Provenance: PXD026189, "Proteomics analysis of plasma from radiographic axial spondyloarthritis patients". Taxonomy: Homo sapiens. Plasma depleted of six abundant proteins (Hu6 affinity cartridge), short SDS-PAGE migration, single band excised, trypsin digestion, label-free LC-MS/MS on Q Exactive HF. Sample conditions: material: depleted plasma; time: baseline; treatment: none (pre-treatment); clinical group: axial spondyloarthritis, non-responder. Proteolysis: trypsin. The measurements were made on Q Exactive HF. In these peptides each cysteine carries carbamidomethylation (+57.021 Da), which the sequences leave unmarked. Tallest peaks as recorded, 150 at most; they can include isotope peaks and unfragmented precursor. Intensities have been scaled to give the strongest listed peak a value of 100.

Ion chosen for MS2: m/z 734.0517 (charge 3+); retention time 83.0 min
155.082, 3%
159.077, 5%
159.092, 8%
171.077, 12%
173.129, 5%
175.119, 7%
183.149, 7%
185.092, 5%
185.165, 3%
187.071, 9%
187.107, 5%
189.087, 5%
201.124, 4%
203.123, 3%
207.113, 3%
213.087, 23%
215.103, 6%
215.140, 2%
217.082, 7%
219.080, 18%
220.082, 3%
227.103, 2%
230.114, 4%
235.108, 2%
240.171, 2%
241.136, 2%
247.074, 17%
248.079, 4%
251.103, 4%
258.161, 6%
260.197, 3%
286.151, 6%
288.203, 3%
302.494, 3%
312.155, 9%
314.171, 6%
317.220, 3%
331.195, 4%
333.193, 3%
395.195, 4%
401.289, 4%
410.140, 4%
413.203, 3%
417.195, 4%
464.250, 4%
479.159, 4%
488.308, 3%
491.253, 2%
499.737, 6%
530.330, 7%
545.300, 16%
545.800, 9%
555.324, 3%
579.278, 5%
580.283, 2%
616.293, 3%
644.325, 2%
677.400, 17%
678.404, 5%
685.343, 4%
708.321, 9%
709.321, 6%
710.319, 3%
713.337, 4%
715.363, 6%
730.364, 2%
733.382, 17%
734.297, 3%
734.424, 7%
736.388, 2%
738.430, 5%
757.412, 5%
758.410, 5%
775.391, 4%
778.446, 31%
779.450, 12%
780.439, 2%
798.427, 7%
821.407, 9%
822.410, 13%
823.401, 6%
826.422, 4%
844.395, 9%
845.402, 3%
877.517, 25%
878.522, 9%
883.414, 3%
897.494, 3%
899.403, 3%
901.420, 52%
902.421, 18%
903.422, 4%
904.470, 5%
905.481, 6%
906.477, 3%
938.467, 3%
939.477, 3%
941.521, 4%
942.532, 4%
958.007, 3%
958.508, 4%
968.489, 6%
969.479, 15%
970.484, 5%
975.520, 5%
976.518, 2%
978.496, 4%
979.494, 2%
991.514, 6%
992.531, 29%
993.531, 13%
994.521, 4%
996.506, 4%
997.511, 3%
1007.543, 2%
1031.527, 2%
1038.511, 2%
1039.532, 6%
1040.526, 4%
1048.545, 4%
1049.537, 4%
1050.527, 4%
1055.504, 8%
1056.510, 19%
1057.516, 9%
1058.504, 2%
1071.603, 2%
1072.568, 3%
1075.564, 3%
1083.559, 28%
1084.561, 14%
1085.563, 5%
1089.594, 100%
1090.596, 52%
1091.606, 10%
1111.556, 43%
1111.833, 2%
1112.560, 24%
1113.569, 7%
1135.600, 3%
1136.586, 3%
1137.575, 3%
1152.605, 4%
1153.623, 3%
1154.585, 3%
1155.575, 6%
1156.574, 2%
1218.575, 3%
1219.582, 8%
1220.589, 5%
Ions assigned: 175.119 = y1, 288.203 = y2, 401.289 = y3, 530.330 = y4, 677.400 = y5, 778.446 = y6, 877.517 = y7, 992.531 = y8, 1089.594 = y9, 545.300 = y9++, 958.007 = y16++, 1007.543 = y17++, 187.071 = b2, 555.324 = b5, 715.363 = b6, 844.395 = b7, 901.420 = b8, 499.737 = b9++, 1111.556 = b10, 975.520 = y8-NH3, 1072.568 = y9-NH3, 883.414 = b8-H2O, 159.077 = a2, 1083.559 = a10, 155.082 = internal GP, 173.129 = internal VT-CO, 185.092 = internal PD-CO, 187.107 = internal DV-CO, 201.124 = internal VT, 213.087 = internal PD, 215.103 = internal DV, 312.155 = internal PDV, 413.203 = internal PDVT, 491.253 = internal TFEL, 545.800 = y9++ M+1, 678.404 = y5 M+1, 779.450 = y6 M+1, 845.402 = b7 M+1, 878.522 = y7 M+1, 902.421 = b8 M+1, 903.422 = b8 M+2, 958.508 = y16++ M+1, 976.518 = y8-NH3 M+1, 993.531 = y8 M+1, 1084.561 = a10 M+1, 1085.563 = a10 M+2, 1090.596 = y9 M+1, 1091.606 = y9 M+2, 1112.560 = b10 M+1, 1113.569 = b10 M+2
Leading candidate: DAVLRCEGPIPDVTFELLR, probability 99%
Modifications: only the fixed ones | Molecular formula: C97H158N26O30S | Share of listed intensity explained: 58% | Bonds covered: 16 of 18 | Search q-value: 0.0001 | From protein: Alpha-1B-glycoprotein (A1BG, P04217) | Position in protein: 418-436 | Observed mass: 2199.133 Da